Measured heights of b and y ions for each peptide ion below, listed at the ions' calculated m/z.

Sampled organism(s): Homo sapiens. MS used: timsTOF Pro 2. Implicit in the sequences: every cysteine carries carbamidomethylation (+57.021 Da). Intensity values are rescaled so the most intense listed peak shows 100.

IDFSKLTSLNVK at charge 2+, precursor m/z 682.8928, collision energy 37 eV
- 229.118 | 47 (b2)
- 246.181 | 17 (y2)
- 360.224 | 33 (y3)
- 376.187 | 67 (b3)
- 463.219 | 27 (b4)
- 473.308 | 44 (y4)
- 560.340 | 85 (y5)
- 591.314 | 11 (b5)
- 661.388 | 100 (y6)
- 704.398 | 48 (b6)
- 774.472 | 99 (y7)
- 805.445 | 11 (b7)
- 892.477 | 37 (b8)
- 902.567 | 49 (y8)
- 989.599 | 38 (y9)
- 1005.562 | 51 (b9)
- 1119.604 | 24 (b10)
- 1136.667 | 29 (y10)
- 1218.673 | 13 (b11)
- 1251.694 | 36 (y11)

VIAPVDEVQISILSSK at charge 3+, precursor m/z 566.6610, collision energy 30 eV
- 213.160 | 51 (b2)
- 284.197 | 65 (b3)
- 321.177 | 36 (y3)
- 381.250 | 13 (b4)
- 434.261 | 11 (y4)
- 547.345 | 37 (y5)
- 634.377 | 100 (y6)
- 707.893 | 41 (y13²⁺)
- 724.388 | 31 (b7)
- 743.412 | 32 (y14²⁺)
- 747.461 | 25 (y7)
- 823.456 | 11 (b8)
- 875.520 | 15 (y8)
- 951.515 | 26 (b9)
- 974.588 | 6 (y9)
- 1064.599 | 17 (b10)
- 1218.658 | 6 (y11)
- 1317.726 | 7 (y12)

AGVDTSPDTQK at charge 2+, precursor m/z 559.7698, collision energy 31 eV
- 376.219 | 17 (y3)
- 588.299 | 83 (y5)
- 675.331 | 16 (y6)
- 743.321 | 100 (b8)
- 776.378 | 16 (y7)
- 891.405 | 17 (y8)

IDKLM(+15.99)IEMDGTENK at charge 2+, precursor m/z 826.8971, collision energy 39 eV
- 261.156 | 42 (y2)
- 357.213 | 15 (b3)
- 390.198 | 11 (y3)
- 470.297 | 100 (b4)
- 491.246 | 21 (y4)
- 548.267 | 43 (y5)
- 617.333 | 25 (b5)
- 663.294 | 26 (y6)
- 730.417 | 14 (b6)
- 794.335 | 26 (y7)
- 923.378 | 38 (y8)
- 990.500 | 16 (b8)
- 1036.462 | 20 (y9)
- 1105.527 | 37 (b9)
- 1162.548 | 12 (b10)
- 1183.497 | 33 (y10)
- 1296.581 | 15 (y11)
- 1392.639 | 24 (b12)
- 1506.682 | 6 (b13)

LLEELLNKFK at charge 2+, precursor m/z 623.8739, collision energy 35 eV
- 294.181 | 69 (y2)
- 356.218 | 46 (b3)
- 422.276 | 74 (y3)
- 536.319 | 93 (y4)
- 598.345 | 91 (b5)
- 649.403 | 63 (y5)
- 762.487 | 100 (y6)
- 891.530 | 50 (y7)
- 1020.572 | 81 (y8)
- 1133.656 | 44 (y9)

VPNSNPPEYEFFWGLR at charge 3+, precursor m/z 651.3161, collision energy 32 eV
- 288.203 | 42 (y2)
- 311.171 | 25 (b3)
- 345.224 | 27 (y3)
- 398.203 | 25 (b4)
- 512.246 | 34 (b5)
- 531.304 | 88 (y4)
- 609.299 | 13 (b6)
- 678.372 | 45 (y5)
- 720.851 | 53 (y11²⁺)
- 825.441 | 100 (y6)
- 835.394 | 13 (b8)
- 954.483 | 24 (y7)
- 998.458 | 25 (b9)
- 1117.547 | 45 (y8)
- 1127.500 | 33 (b10)
- 1246.589 | 24 (y9)
- 1274.569 | 26 (b11)
- 1343.642 | 11 (y10)

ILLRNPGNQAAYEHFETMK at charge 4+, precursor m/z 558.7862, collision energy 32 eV
- 379.201 | 49 (y3)
- 496.361 | 18 (b4)
- 508.244 | 34 (y4)
- 539.312 | 38 (b10²⁺)
- 542.742 | 66 (y8²⁺)
- 610.404 | 72 (b5)
- 655.312 | 100 (y5)
- 764.478 | 43 (b7)
- 792.371 | 74 (y6)
- 878.521 | 23 (b8)
- 1084.477 | 41 (y8)
- 1155.514 | 57 (y9)